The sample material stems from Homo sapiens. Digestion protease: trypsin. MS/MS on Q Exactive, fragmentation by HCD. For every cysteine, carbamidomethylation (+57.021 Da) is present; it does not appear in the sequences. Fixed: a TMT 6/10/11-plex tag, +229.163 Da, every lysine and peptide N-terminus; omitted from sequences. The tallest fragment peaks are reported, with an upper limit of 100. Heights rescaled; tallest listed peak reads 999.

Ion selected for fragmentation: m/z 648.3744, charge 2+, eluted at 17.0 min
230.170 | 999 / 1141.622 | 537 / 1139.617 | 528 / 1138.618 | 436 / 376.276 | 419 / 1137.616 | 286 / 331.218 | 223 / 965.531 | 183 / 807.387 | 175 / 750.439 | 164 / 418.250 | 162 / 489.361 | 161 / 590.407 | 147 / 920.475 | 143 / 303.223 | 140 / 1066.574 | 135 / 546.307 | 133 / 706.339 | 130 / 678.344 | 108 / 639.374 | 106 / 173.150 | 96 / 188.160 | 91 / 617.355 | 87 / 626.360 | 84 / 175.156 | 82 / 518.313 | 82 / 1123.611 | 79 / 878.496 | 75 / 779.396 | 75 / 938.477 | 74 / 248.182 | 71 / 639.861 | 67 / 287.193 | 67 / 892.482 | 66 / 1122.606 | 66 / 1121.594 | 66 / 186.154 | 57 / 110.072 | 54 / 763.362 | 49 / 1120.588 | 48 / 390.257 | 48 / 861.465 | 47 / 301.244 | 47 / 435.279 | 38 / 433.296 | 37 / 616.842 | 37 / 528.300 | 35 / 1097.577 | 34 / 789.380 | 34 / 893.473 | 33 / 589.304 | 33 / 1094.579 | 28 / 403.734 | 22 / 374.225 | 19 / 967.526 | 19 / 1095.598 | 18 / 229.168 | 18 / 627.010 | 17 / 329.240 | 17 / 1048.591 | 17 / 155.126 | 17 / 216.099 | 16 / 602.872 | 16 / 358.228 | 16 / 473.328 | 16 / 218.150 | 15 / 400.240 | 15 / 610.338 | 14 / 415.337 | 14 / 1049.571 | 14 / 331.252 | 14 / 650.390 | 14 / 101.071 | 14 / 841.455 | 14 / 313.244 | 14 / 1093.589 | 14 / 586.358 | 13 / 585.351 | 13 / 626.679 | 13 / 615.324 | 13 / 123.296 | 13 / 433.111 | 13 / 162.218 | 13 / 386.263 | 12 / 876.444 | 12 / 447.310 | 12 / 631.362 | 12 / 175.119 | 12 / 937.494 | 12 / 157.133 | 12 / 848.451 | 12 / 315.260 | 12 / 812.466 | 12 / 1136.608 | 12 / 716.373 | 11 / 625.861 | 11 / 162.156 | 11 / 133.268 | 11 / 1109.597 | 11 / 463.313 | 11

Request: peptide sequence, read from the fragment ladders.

With a charge of 2+, the precursor at m/z 648.3744 amounts to 1294.734 Da as a neutral molecule.

y ladder, starting at 19.018 for water plus a proton, read from the C-terminus:
y1 376.276: +357.258 = K(+229.16)
y2 489.361: +113.085 = L/I
y3 590.407: +101.046 = T
y4 750.439: +160.032 = C(+57.02)
y5 878.496: +128.057 = Q
y6 965.531: +87.035 = S
Interval from the last y ion to the full peptide (MH+): 330.21 = T with the terminal +229.16

b ladder, starting at 1.007 for a proton, read from the N-terminus:
b1 331.218: +330.211 = T with the terminal +229.16
b2 418.250: +87.032 = S
b3 546.307: +128.057 = Q
b4 706.339: +160.032 = C(+57.02)
b5 807.387: +101.048 = T
b6 920.475: +113.088 = L/I
How far from the last b ion to MH+ minus water? 357.26 = K(+229.16)

Answer: the peptide is TSQCTLK, with calculated mass 1294.732 Da. The steps do not tell L from I, so the letters chosen there are not shown by the ladders.

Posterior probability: 0.99
Peak labels:
376.276: y1
489.361: y2
590.407: y3
750.439: y4
878.496: y5
965.531: y6
331.218: b1
418.250: b2
546.307: b3
706.339: b4
807.387: b5
920.475: b6
861.465: y5-NH3
400.240: b2-H2O
528.300: b3-H2O
789.380: b5-H2O
303.223: a1
390.257: a2
518.313: a3
678.344: a4
779.396: a5
639.374: precursor-H2O^2
639.861: precursor-NH3^2
101.071: immonium Q
230.170: tag ion